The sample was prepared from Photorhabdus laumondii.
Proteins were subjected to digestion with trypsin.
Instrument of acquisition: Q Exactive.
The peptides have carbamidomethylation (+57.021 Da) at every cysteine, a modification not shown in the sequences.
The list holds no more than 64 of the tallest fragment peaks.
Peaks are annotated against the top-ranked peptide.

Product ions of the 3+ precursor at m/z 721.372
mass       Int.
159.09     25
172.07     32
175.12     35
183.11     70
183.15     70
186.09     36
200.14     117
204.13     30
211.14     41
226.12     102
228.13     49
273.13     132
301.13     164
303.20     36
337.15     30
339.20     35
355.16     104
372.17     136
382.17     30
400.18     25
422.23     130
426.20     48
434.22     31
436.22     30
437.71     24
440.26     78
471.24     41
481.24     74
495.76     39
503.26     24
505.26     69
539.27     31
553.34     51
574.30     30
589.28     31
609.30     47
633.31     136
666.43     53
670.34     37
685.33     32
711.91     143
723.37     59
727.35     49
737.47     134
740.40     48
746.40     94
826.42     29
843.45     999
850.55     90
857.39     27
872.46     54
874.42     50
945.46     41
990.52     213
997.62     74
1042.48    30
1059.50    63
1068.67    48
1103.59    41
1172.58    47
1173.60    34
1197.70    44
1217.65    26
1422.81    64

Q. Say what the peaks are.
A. {"y1": 175.12, "y3": 434.22, "y4": 505.26, "y5": 633.31, "y6": 746.40, "y7": 843.45, "y7(2+)": 422.23, "y8": 990.52, "y8(2+)": 495.76, "y9": 1103.59, "y10": 1217.65, "b2": 301.13, "b3": 372.17, "b4": 471.24, "b6": 670.34, "b7": 727.35, "b8": 874.42, "b9": 945.46, "b10": 1059.50, "y7-17": 826.42, "b8-17": 857.39, "b10-17": 1042.48, "a2": 273.13, "int(PL-28)": 183.15, "int(AN)": 186.09, "int(PL)": 211.14, "int(PLQ)": 339.20, "imm(W)": 159.09}

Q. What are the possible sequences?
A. {"NWAVQAGFANLFPLQACVR": "99%"}
Probably co-isolated: QVGNVELPQEAFLAILHVGK (3+), giving y2 204.13, b2 228.13, y3 303.20, y4 440.26, y5 553.34, y6 666.43, y7 737.47, b7 740.40, y8 850.55, y9 997.62, y10 1068.67, y11 1197.70, y13 1422.81